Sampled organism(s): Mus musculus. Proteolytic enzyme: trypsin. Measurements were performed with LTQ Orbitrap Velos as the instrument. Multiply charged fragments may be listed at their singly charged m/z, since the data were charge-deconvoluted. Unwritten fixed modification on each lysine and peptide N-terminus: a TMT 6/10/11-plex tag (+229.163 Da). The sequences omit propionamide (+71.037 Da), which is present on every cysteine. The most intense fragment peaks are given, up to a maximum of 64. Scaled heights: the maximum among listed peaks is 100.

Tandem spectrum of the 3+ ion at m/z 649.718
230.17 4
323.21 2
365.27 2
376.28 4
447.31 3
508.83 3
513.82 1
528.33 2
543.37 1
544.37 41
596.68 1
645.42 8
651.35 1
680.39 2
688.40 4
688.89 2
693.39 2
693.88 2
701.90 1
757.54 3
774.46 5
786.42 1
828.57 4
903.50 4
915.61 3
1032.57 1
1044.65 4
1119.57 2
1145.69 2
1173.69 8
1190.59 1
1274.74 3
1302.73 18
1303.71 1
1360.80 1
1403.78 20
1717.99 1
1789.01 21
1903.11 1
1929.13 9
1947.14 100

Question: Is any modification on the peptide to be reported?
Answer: No modification to report.

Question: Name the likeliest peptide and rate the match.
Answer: KAVASEEETPAK, secure

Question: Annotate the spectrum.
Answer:
whole tag 230.17
y4++ 323.21
y1+ 376.28
y2+ 447.31
y3+ 544.37
y4+ 645.42
b9-H2O++ 693.39
b9-NH3++ 693.88
b3+ 757.54
y5+ 774.46
b4+ 828.57
y6+ 903.50
b5+ 915.61
b6+ 1044.65
y8+ 1119.57
a7+ 1145.69
b7+ 1173.69
a8+ 1274.74
b8+ 1302.73
b9+ 1403.78
p+ 1947.14

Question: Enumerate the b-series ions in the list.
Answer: b3, b4, b5, b6, b7, b8 and b9.

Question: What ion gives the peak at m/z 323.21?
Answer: Ion: y4++. m/z: 323.21. Corresponds to the last 4 residues (TPAK), charge 2+.

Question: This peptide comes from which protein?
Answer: Neurofilament heavy polypeptide (Nefh, P19246), residues 961 to 972.